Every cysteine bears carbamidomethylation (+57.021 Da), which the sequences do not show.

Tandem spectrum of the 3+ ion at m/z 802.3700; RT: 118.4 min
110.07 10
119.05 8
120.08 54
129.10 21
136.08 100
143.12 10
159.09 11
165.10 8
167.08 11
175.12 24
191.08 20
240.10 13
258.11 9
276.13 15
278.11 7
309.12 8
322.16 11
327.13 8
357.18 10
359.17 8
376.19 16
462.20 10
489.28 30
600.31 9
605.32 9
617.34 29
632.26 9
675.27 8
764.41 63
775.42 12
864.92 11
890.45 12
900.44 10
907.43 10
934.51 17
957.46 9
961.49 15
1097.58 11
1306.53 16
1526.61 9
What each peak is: 120.08 (F immonium), 136.08 (Y immonium), 175.12 (y1), 276.13 (FQ internal), 278.11 (NY internal), 359.17 (y3-NH3), 376.19 (y3), 489.28 (y4), 600.31 (y5-NH3), 617.34 (y5), 764.41 (y6), 864.92 (y15(2+)), 900.44 (y16(2+)), 934.51 (y8), 957.46 (y17(2+)), 1097.58 (y9)
Call: (ac)-ATNYNAGDRSTDYGIFQINSR
Confidence: confident, 99%
Modified residues: acetylation on the N-terminus; Elemental formula: C102H153N31O37; Calculated monoisotopic mass: 2404.1044 Da; Precursor mass error: -6.7 ppm; Explained intensity: 61%; From protein: Lysozyme C (LYZ, P61626); Organism: Homo sapiens; Measured neutral mass: 2404.088 Da; Residues whose order the peaks leave open: A1-Y4, G7-D12, G14-I15, N19-S20

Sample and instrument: Source species: Homo sapiens. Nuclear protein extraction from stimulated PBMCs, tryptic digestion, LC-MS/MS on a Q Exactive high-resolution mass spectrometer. Sample conditions: material: peripheral blood mononuclear cells; treatment: inflammatory stimulation; extract: nuclear proteins; method: Q Exactive LC-MS/MS. The proteins were cleaved with trypsin. Precursors were fragmented using HCD.